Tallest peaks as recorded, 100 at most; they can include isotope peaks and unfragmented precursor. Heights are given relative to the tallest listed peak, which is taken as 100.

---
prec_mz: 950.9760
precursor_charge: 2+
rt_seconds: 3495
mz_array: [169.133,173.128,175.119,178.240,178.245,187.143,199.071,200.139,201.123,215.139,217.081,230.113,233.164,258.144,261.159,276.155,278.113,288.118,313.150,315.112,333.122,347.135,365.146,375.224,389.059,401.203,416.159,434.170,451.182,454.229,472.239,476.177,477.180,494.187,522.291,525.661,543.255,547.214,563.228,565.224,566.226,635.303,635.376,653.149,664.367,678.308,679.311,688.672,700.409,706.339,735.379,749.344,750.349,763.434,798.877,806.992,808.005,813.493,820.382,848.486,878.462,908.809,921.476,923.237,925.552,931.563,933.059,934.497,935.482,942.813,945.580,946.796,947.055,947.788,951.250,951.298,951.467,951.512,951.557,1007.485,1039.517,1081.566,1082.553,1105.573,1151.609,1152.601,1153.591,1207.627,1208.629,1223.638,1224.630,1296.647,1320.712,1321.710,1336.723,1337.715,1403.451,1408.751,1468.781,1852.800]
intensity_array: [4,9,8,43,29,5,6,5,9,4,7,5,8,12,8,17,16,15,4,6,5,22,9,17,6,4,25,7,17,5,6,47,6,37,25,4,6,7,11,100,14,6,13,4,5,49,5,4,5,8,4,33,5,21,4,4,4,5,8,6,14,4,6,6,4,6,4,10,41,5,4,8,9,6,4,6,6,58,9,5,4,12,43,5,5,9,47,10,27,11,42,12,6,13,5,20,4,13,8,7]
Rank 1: (+43.01)-AYSEALAAFGNGALFVEK (good, 90%)
Chemical formula: C87H129N21O27
Precursor mass error: +0.4 ppm
Bond coverage: 13 of 17
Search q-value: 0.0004
Observed mass: 1899.937 Da
Stretches of unproven order: A1-Y2, G10-N11, G12-A13, E17-K18
Ion assignments:
y2-H2O: 258.144
y2: 276.155
b2: 278.113
internal-SEA: 288.118
b3-H2O: 347.135
b3: 365.146
y3: 375.224
internal-SEAL: 401.203
internal-YSEA: 451.182
b4-H2O: 476.177
b4-H2O iso1: 477.180
b4: 494.187
y4: 522.291
b5-H2O: 547.214
b5: 565.224
b5 iso1: 566.226
y5: 635.376
b6: 678.308
b6 iso1: 679.311
b7: 749.344
b7 iso1: 750.349
y7: 763.434
b8: 820.382
y9: 934.497
y10: 1081.566
y11: 1152.601
y12: 1223.638
y13: 1336.723

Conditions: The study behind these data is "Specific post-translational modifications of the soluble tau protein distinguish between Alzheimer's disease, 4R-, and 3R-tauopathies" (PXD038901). This one is from Homo sapiens. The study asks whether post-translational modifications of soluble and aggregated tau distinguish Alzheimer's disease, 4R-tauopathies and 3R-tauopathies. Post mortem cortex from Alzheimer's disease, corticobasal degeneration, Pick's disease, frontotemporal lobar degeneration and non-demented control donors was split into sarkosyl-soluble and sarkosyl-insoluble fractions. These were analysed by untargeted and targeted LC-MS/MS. Conditions of this sample: material: post mortem brain cortex. Peptides were produced with trypsin as the protease. Fragmentation was carried out by HCD, with Orbitrap Fusion Lumos as the instrument.